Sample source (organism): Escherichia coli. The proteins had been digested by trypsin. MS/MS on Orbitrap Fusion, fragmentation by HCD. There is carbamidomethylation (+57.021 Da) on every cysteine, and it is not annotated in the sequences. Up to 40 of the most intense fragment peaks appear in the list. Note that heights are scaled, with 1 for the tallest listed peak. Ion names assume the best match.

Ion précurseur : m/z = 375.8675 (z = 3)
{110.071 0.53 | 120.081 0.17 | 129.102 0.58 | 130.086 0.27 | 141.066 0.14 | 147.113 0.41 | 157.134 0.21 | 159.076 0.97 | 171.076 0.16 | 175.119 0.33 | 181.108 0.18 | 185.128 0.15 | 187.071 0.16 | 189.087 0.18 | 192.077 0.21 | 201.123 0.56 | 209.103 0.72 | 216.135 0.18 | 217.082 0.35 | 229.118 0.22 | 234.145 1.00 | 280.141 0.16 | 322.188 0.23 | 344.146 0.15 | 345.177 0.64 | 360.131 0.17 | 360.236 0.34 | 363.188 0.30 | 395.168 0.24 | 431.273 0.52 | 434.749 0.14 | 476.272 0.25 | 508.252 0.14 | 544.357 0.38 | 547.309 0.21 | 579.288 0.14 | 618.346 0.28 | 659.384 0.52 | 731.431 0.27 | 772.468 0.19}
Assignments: 147.113 y1; 234.145 y2; 363.188 y3; 476.272 y4; 547.309 y5; 618.346 y6; 731.431 y7; 434.749 y8 2+; 187.071 b2; 395.168 b4; 508.252 b5; 579.288 b6; 129.102 y1-H2O; 130.086 y1-NH3; 216.135 y2-H2O; 345.177 y3-H2O; 159.076 a2; 157.134 LA-CO internal; 181.108 AH-CO internal; 185.128 LA internal; 189.087 ES-CO internal; 209.103 AH internal; 217.082 ES internal; 280.141 AAH internal; 322.188 AHL internal; 110.071 imm. H
Ranked matches:
- DAAHLAALESK | 0.99
PTMs: none | Matched intensity: 69% | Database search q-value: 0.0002 | Species: Escherichia coli | Order not fixed by the main ion series: D1-A2